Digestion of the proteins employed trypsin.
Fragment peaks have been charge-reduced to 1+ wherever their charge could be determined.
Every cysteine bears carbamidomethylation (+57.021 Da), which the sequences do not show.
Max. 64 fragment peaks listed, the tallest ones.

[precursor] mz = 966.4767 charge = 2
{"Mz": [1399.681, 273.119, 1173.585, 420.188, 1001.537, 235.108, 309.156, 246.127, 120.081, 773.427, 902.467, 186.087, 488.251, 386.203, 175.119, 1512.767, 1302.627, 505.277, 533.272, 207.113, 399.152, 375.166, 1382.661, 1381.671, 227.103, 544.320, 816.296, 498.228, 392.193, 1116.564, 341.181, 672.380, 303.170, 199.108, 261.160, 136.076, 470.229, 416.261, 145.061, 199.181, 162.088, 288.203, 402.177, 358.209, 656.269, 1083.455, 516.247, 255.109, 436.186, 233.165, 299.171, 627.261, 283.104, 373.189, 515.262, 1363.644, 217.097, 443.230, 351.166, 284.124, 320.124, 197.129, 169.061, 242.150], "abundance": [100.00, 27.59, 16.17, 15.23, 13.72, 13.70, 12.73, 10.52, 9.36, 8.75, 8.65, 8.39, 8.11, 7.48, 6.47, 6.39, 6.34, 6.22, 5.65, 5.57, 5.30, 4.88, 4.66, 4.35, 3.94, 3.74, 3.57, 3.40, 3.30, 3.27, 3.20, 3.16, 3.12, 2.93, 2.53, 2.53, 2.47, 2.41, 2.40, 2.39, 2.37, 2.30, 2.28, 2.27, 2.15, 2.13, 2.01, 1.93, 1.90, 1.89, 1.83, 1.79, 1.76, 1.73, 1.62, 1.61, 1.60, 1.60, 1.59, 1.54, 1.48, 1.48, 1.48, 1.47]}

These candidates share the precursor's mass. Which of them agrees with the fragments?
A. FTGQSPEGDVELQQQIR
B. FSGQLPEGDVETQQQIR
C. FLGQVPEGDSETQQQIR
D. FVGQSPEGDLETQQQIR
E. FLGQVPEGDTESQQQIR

FSGQLPEGDVETQQQIR (B). Matched b and y ion counts: 5 for A, 16 for B, 8 for C, 7 for D and 6 for E.

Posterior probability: 99%
What each peak is:
* 120.081 = Imm-F
* 145.061 = int SG
* 175.119 = y1
* 186.087 = int GQ
* 199.108 = int PE-CO
* 207.113 = a2
* 217.097 = b2-H2O
* 227.103 = int PE
* 235.108 = b2
* 242.150 = int QL
* 255.109 = int SGQ-H2O
* 273.119 = int SGQ
* 284.124 = int PEG
* 288.203 = y2
* 299.171 = int GQL
* 386.203 = int SGQL
* 392.193 = a4
* 399.152 = int PEGD
* 402.177 = b4-H2O
* 416.261 = y3
* 420.188 = b4
* 505.277 = a5
* 515.262 = b5-H2O
* 516.247 = b5-NH3
* 533.272 = b5
* 544.320 = y4
* 627.261 = int PEGDVE
* 672.380 = y5
* 773.427 = y6
* 902.467 = y7
* 1001.537 = y8
* 1116.564 = y9
* 1173.585 = y10
* 1302.627 = y11
* 1381.671 = y12-H2O
* 1382.661 = y12-NH3
* 1399.681 = y12
* 1512.767 = y13